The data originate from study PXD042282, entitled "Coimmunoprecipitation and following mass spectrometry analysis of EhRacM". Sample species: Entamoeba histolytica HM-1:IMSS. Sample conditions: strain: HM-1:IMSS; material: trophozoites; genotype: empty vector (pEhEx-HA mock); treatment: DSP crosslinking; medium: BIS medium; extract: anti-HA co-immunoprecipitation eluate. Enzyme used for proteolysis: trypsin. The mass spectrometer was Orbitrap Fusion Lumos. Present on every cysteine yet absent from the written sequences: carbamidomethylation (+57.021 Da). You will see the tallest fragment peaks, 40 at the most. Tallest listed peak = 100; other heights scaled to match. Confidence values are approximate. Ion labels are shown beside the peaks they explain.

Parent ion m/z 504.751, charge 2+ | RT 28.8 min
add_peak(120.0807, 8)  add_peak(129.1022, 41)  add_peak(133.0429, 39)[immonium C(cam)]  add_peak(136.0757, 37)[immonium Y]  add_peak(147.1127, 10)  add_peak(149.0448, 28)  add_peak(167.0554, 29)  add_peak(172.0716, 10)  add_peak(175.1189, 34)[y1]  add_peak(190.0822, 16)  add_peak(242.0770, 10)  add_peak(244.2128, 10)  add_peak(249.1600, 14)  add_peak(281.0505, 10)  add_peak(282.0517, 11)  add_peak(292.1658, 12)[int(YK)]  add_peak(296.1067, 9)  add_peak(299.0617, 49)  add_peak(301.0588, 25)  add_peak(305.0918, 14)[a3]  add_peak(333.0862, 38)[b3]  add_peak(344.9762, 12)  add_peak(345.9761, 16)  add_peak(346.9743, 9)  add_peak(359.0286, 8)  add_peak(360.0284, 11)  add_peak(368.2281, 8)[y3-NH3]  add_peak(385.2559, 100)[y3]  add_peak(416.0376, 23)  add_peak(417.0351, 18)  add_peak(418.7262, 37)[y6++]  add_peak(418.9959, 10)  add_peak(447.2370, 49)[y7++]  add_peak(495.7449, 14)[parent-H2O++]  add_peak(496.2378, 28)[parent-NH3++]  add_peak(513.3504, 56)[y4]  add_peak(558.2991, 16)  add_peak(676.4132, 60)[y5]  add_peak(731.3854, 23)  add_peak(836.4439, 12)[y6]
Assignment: N(+0.98)GCYKPLR
Assignment confidence: very high, 99%
PTMs: deamidation on N1
Chemical formula: C43H69N13O13S
Matched intensity: 56%
Bonds covered: 6 of 7
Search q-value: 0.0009
Neutral mass: 1007.487 Da
Residues whose order the peaks leave open: P6-L7